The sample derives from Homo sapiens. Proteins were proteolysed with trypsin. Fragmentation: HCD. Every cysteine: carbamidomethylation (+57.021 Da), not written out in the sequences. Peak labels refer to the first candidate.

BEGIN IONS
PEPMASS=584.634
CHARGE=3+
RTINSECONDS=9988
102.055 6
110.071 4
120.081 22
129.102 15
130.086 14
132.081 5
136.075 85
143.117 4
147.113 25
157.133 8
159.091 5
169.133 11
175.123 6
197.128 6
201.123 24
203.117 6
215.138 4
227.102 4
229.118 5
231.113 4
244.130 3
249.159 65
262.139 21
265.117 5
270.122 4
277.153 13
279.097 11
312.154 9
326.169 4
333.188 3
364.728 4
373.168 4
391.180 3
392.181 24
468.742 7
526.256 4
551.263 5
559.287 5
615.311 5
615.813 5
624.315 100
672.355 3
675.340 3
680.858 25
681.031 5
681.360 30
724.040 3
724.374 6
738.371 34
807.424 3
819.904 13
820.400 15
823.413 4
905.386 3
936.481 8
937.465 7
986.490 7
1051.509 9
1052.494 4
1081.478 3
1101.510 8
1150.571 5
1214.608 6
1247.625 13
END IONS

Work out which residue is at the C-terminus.
K, that is, lysine.

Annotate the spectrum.
y1 +K: 147.113
y2 +D: 262.139
y3 +E: 391.180
y5²⁺ +FL: 326.169
y7 +ER: 936.481
y7²⁺: 468.742
y8 +D: 1051.509
y8²⁺: 526.256
y9 +V: 1150.571
y10 +P: 1247.625
y10²⁺: 624.315
y11²⁺ +L: 680.858
y12²⁺ +D: 738.371
y13²⁺ +Y: 819.904
b2 +LY: 277.153
b3 +D: 392.181
b11²⁺: 681.360
y1-H2O: 129.102
y1-NH3: 130.086
y2-H2O: 244.130
y3-H2O: 373.168
y10-H2O²⁺: 615.311
b10-H2O²⁺: 615.813
b11-H2O²⁺: 672.355
a2: 249.159
int. PV-CO: 169.133
int. PV: 197.128
int. DL-CO: 201.123
int. DL: 229.118
int. YD: 279.097
int. PVD: 312.154
imm E: 102.055
imm F: 120.081
imm Y: 136.075
y13²⁺ isotope: 820.400

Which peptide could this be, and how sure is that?
LYDLPVDERFLEDK
Confidence in the match: 0.99
Other possibilities: none found

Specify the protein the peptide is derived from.
Polyunsaturated fatty acid lipoxygenase ALOX15 (ALOX15, P16050), residues 157 to 170.